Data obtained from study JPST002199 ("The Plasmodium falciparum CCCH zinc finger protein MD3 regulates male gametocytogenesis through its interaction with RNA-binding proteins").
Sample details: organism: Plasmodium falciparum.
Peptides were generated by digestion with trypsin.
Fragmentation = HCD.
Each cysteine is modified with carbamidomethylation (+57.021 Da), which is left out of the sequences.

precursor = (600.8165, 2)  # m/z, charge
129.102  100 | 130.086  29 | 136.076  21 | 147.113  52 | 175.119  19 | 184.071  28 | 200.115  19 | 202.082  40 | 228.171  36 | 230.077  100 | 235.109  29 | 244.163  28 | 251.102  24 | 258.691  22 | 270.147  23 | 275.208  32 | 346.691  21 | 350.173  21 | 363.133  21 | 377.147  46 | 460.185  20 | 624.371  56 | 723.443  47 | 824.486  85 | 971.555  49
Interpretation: NDFTVSYVKK
Conf.: firm, 99%
Modified residues: none | Formula: C55H85N13O17 | Cleavages seen: 6 of 9 | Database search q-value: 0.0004 | Measured neutral mass: 1199.618 Da | Stretches of unproven order: N1-D2, S6-V8
Marked peaks: 147.113 [y1], 275.208 [y2], 624.371 [y5], 723.443 [y6], 824.486 [y7], 971.555 [y8], 230.077 [b2], 377.147 [b3], 129.102 [y1-H2O], 130.086 [y1-NH3], 460.185 [b4-H2O], 202.082 [a2], 228.171 [int VK], 251.102 [int SY], 350.173 [int VSY], 136.076 [Imm-Y]